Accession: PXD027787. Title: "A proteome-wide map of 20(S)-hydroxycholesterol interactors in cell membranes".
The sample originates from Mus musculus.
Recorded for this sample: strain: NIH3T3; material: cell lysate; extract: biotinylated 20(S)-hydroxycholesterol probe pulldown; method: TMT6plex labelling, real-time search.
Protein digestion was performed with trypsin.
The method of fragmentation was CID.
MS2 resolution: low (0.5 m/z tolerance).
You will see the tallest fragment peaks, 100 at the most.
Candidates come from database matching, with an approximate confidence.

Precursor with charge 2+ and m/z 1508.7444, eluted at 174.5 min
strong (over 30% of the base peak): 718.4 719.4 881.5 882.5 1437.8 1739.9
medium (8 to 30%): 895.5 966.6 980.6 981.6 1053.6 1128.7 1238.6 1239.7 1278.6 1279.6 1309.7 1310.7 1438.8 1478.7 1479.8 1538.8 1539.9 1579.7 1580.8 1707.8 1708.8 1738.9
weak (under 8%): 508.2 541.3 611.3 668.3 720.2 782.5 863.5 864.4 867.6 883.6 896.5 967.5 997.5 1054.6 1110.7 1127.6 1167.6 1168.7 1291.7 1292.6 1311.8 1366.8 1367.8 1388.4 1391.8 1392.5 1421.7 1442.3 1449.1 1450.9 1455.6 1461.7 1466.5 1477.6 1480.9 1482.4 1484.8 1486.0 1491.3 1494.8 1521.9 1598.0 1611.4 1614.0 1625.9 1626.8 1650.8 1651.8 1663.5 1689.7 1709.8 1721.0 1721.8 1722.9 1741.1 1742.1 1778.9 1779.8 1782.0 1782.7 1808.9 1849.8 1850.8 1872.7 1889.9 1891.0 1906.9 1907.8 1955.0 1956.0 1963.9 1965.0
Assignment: (tmt)-YFAGNLASGGAAGATSLC(triox)FVYPLDFAR (90%)
Calculated monoisotopic mass: 3015.4639 Da; Precursor error: +3.4 ppm
Explained peaks: y4 508.2, b3 611.3, y6 718.4, y6 13C 719.4, b5 782.5, y7-H2O 863.5, a6 867.6, y7 881.5, y7 13C 882.5, b6 895.5, b6 13C 896.5, b7 966.6, b7 13C 967.5, y8 980.6, y8 13C 981.6, b8 1053.6, b8 13C 1054.6, y9 1127.6, b10 1167.6, b10 13C 1168.7, b11 1238.6, y10 1278.6, y10 13C 1279.6, b12-H2O 1291.7, b12-H2O 13C 1292.6, b12 1309.7, b12 13C 1310.7, b13 1366.8, b13 13C 1367.8, y11 1391.8, b14 1437.8, b14 13C 1438.8, y12-NH3 1461.7, y12 1478.7, b15 1538.8, b15 13C 1539.9, y13 1579.7, y13 13C 1580.8, b16 1625.9, b16 13C 1626.8, y14 1650.8, y14 13C 1651.8, y15 1707.8, y15 13C 1708.8, b17-H2O 1721.0, b17 1738.9, y16 1778.9, y16 13C 1779.8, y18 1906.9, y18 13C 1907.8, y19 1963.9, y19 13C 1965.0